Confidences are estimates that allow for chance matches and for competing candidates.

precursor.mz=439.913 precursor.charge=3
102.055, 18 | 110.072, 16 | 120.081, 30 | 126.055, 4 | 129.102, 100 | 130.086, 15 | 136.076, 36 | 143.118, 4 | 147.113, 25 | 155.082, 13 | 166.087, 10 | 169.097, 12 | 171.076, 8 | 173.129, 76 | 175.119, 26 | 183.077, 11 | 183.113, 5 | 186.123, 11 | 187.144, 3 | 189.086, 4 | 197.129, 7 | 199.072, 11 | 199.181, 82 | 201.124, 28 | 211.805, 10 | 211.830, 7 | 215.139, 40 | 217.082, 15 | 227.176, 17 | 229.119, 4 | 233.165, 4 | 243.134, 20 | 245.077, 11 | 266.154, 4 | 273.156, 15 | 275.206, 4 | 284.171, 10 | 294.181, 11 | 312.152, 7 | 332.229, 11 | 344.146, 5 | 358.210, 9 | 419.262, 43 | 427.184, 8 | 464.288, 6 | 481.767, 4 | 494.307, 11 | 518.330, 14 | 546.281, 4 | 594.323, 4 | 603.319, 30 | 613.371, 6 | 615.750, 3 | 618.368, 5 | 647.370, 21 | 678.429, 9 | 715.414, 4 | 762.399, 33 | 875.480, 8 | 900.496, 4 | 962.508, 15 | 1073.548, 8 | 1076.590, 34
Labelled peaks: Imm-E at 102.055, y1-H2O at 129.102, y1-NH3 at 130.086, y1 at 147.113, a2 at 199.181, b2 at 227.176, SGK internal at 273.156, y2 at 275.206, y3 at 332.229, DEV internal at 344.146, y4 at 419.262, y9 2+ at 481.767, y5 at 518.330, y10 2+ at 546.281, y6 at 647.370, y7 at 762.399, y8 at 875.480, y9 at 962.508, y10-H2O at 1073.548
Peptide call: LLESIDEVSGKK
Match probability: 99%
Modified residues: none | Chemical formula: C57H100N14O21 | Calculated mass: 1316.7187 Da | Matched intensity: 43% | Bonds covered: 10 of 11 | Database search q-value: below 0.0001 | Source protein: DNA polymerase I (polA, O34996) | Residues: 216-227

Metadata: Organism of origin: Bacillus subtilis subsp. subtilis str. 168. Recorded for this sample: strain: 168. The protease here was trypsin. The experiment used Q Exactive as its mass spectrometer.